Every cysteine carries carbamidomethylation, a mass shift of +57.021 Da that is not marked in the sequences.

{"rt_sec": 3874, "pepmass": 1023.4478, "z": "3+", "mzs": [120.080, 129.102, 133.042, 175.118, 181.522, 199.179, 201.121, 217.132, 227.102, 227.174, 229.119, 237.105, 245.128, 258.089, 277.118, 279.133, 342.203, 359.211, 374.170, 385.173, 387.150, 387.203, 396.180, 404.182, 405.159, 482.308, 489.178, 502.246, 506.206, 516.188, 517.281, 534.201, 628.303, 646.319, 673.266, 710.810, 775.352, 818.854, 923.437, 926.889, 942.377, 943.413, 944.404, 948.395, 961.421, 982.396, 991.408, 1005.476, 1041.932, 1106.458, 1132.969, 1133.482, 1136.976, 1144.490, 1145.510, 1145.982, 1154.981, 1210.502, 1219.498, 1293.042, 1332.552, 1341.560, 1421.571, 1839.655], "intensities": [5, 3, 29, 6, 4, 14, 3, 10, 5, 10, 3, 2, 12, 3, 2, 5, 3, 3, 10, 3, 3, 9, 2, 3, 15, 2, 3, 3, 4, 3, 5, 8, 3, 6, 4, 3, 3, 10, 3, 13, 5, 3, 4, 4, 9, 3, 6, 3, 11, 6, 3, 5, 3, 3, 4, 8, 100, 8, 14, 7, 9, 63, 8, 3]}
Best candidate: LLCPFEPETESESEASTAEGEEEGRER (prob. 99%)
Error: +0.5 ppm
Explained intensity: 85%
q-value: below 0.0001
Source protein: HECT-type E3 ubiquitin transferase (TGME49_295710, S8GV37)
Residues: 1668-1694
Organism: Toxoplasma gondii
Order taken from the database: S11-E12, S13-E14, A15-E19, G20-E22, G24-E26
Peaks accounted for: 120.080 [F immonium] | 133.042 [C(cam) immonium] | 175.118 [y1] | 199.179 [a2] | 217.132 [internal PF-CO] | 227.102 [internal EP] | 227.174 [b2] | 245.128 [internal PF] | 258.089 [internal CP] | 277.118 [internal FE] | 359.211 [a3] | 374.170 [internal PFE] | 387.150 [internal AEGE] | 387.203 [b3] | 405.159 [internal CPF] | 517.281 [y4] | 534.201 [internal CPFE] | 628.303 [y5-H2O] | 646.319 [y5] | 673.266 [internal PETESE] | 710.810 [y13++] | 818.854 [y15++] | 926.889 [y17++] | 943.413 [y8-H2O] | 944.404 [y8-NH3] | 961.421 [y8] | 982.396 [y18-H2O++] | 991.408 [y18++] | 1041.932 [y19++] | 1106.458 [y20++] | 1144.490 [y10-NH3] | 1145.982 [y21-H2O++] | 1154.981 [y21++] | 1210.502 [y22-H2O++] | 1219.498 [y22++] | 1293.042 [y23++] | 1332.552 [y12-NH3] | 1341.560 [y24++] | 1421.571 [y25++]

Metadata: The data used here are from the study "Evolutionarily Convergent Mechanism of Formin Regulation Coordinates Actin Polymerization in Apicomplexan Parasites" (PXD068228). Sampled organism(s): Toxoplasma gondii ME49. Sample details: strain: ME49; extract: in-gel tryptic digest. The protease here was trypsin. Source instrument: Orbitrap Eclipse.